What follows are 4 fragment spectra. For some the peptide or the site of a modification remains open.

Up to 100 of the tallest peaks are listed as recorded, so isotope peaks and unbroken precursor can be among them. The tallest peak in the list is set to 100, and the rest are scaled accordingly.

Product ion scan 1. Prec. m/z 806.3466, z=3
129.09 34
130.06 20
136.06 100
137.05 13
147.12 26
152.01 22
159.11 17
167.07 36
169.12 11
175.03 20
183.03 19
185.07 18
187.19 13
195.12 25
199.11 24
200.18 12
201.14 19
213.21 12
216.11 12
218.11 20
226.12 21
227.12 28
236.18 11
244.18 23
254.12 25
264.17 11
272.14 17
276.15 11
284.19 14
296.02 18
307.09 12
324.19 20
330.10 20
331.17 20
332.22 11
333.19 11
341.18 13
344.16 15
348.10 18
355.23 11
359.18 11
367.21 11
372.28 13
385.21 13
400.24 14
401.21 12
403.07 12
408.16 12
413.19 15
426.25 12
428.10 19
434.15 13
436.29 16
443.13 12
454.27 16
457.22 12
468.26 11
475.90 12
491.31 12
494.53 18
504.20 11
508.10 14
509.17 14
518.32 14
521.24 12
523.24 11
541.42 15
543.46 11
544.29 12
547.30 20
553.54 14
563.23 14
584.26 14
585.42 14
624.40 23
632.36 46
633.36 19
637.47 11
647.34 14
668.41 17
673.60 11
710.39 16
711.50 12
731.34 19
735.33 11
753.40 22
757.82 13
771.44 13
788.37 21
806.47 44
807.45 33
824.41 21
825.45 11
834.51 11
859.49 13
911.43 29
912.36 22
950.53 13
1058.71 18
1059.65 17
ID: ETKLS[+79.9663]TEPS[+79.9663]PEFSNYSEIAK
Assignment confidence: 0.45
Also possible: ETKLST[+79.9663]EPS[+79.9663]PEFSNYSEIAK (confidence 0.40); ET[+79.9663]KLSTEPS[+79.9663]PEFSNYSEIAK (confidence 0.05)
These differ only in where the modification sits.
Peak identities, assuming the first: 136.06 imm Y, 129.09 y1-H2O+, 911.43 y8+, 147.12 y1+, 824.41 y7+, 218.11 y2+, 547.30 y5+, 201.14 y2-NH3+, 710.39 y6+, 454.27 b4-H2O+, 518.32 b9-H3PO4++, 341.18 b3-H2O+, 359.18 b3+, 825.45 y7+ 13C

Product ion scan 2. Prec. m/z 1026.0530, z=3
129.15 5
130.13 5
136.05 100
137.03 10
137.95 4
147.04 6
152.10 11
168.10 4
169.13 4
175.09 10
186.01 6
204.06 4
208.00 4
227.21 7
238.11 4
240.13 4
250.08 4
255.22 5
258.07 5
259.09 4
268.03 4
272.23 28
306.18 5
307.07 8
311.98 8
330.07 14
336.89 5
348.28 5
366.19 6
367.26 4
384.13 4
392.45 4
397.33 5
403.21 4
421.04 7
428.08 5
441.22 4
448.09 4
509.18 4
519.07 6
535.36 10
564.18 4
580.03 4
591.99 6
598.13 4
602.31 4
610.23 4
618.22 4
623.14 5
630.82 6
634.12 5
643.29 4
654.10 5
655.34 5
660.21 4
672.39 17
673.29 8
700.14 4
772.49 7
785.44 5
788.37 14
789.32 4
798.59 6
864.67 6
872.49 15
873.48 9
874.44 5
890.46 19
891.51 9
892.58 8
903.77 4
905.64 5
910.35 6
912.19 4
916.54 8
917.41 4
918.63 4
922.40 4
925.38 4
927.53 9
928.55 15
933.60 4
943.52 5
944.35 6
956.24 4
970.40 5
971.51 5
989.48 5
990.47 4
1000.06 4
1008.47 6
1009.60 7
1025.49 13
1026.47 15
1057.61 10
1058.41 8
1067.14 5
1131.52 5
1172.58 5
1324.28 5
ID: KGS[+79.9663]SS[+79.9663]EEDEREDS[+79.9663]DLDNASIHSSSVR
Assignment confidence: 0.40
Also possible: KGS[+79.9663]S[+79.9663]SEEDEREDS[+79.9663]DLDNASIHSSSVR (confidence 0.35); KGS[+79.9663]S[+79.9663]S[+79.9663]EEDEREDSDLDNASIHSSSVR (confidence 0.10); KGSS[+79.9663]S[+79.9663]EEDEREDS[+79.9663]DLDNASIHSSSVR (confidence 0.10)
These differ only in where the modification sits.
Peak identities, assuming the first: 672.39 y6+, 872.49 y8+, 535.36 y5+, 1057.61 y10+, 175.09 y1+, 873.48 y8+ 13C, 673.29 y6+ 13C, 943.52 y9+, 1172.58 y11+, 785.44 y7+, 1000.06 y18-H3PO4++, 509.18 b5-H3PO4+, 903.77 b15-H3PO4++

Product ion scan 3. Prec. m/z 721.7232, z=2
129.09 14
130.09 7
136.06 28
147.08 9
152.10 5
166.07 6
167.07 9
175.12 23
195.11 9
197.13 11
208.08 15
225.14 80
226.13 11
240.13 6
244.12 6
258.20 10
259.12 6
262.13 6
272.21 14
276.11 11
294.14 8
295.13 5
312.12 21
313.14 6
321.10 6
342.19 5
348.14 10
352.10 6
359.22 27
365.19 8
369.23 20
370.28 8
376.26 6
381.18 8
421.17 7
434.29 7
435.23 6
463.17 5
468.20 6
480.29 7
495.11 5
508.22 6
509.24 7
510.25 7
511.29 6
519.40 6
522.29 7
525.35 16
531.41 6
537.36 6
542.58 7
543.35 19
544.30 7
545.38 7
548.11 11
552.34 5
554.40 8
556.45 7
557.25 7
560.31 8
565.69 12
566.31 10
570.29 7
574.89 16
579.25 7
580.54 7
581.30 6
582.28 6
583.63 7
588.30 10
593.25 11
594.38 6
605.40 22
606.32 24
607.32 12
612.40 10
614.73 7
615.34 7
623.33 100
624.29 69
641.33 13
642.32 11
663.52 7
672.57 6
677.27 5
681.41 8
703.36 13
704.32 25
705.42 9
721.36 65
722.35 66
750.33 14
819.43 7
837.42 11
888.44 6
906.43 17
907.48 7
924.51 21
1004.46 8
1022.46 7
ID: SHSS[+79.9663]SS[+79.9663]S[+79.9663]PSPSR
Assignment confidence: 0.25
Also possible: SHSSS[+79.9663]S[+79.9663]S[+79.9663]PSPSR (confidence 0.10); SHSS[+79.9663]SS[+79.9663]SPS[+79.9663]PSR (confidence 0.10); SHSS[+79.9663]S[+79.9663]SS[+79.9663]PSPSR (confidence 0.10); something unlisted (confidence 0.45)
These differ only in where the modification sits.
Peak identities, assuming the first: 225.14 b2+, 359.22 y3+, 175.12 y1+, 312.12 b3+, 543.35 y5+, 197.13 a2+, 548.11 b5-H2O+, 566.31 b5+ or y9++, 612.40 y6-H3PO4+, 381.18 b4-H3PO4+, 294.14 b3-H2O+, 544.30 y5+ 13C, 244.12 y2-H2O+, 262.13 y2+, 468.20 b5-H3PO4+, 342.19 y3-NH3+

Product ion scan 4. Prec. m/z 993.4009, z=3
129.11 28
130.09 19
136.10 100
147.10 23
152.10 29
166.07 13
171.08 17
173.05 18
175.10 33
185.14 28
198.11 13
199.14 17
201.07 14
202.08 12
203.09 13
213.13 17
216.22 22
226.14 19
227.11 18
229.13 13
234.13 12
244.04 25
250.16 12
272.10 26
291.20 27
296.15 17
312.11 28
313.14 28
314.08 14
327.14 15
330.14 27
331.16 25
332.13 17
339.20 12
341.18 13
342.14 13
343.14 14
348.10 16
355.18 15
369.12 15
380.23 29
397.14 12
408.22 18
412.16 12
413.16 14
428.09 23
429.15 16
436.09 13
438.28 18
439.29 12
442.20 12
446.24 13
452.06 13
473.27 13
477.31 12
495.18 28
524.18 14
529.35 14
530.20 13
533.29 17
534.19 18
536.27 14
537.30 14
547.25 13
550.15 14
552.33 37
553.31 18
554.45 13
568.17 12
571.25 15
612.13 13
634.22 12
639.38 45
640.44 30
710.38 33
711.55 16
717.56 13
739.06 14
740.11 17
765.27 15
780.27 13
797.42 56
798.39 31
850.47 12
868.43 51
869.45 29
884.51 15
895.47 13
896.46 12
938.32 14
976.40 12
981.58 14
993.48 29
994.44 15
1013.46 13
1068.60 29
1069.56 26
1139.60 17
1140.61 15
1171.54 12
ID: DSQDTSAEQS[+79.9663]DHDDEVASLASASGGFGSK
Assignment confidence: 0.80
Also possible: DSQDTS[+79.9663]AEQSDHDDEVASLASASGGFGSK (confidence 0.15)
These differ only in where the modification sits.
Peak identities, assuming the first: 797.42 y9+, 868.43 y10+, 639.38 y7+, 552.33 y6+, 710.38 y8+, 175.10 a2+, 798.39 y9+ 13C, 869.45 y10+ 13C, 1068.60 y12+, 129.11 y1-H2O+, 291.20 y3+, 147.10 y1+, 216.22 y2-H2O+, 438.28 y4+, 553.31 y6+ 13C, 1139.60 y13+, 711.55 y8+ 13C, 1140.61 y13+ 13C, 981.58 y11+, 446.24 b4+, 547.25 b5+, 203.09 b2+, 234.13 y2+, 634.22 b6+, 850.47 y10-H2O+, 477.31 y5-H2O+

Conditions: Sample source (organism): Mus musculus. Data acquired on Orbitrap Fusion Lumos. MS2 resolution: low (0.5 m/z tolerance).